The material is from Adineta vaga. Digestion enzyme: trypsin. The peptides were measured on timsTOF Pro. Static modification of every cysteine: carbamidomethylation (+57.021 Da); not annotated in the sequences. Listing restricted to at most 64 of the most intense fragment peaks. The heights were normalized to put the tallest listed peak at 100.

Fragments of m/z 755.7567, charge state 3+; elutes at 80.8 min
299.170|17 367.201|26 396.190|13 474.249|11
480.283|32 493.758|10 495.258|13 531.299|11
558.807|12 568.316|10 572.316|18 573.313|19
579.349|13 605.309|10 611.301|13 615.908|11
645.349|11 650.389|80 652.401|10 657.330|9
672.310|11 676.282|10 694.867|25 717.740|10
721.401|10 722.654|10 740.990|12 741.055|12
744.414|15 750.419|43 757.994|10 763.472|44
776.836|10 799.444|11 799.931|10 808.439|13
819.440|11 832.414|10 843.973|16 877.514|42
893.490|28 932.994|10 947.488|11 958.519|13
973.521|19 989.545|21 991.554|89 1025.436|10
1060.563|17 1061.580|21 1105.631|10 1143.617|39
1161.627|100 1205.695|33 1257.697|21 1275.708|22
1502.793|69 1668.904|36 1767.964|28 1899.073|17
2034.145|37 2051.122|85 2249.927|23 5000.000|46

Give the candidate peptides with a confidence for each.
TLGLEHPAVAATLNNLAVLYGK, secure

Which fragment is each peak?
int NLA	299.170
y3+	367.201
y4+	480.283
b12-H2O++	572.316
y5+	579.349
y6+	650.389
b14++	694.867
y15-H2O++	750.419
y7+	763.472
b16-H2O++	799.444
b16-NH3++	799.931
b16++	808.439
b8+	819.440
b17++	843.973
y8+	877.514
b18++	893.490
b10+	989.545
y9+	991.554
b11+	1060.563
b12-H2O+	1143.617
b12+	1161.627
y11+	1205.695
b15+	1502.793
b17-H2O+	1668.904
b18-H2O+	1767.964
b19+	1899.073
y20+	2051.122